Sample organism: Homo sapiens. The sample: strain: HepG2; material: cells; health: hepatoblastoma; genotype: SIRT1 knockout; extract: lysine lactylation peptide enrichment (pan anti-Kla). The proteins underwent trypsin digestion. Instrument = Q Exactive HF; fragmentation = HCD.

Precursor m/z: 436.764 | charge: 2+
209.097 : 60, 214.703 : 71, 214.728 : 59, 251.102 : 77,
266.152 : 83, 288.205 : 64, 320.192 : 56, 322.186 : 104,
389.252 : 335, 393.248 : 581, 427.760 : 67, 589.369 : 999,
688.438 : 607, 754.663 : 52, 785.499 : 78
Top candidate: SPVK[+72.0211]TIR [75%]
Observed mass: 871.513 Da
Peak assignments:
288.205  y2
389.252  y3
589.369  y4
688.438  y5
393.248  y6²⁺
266.152  b3-H2O
427.760  parent-H2O²⁺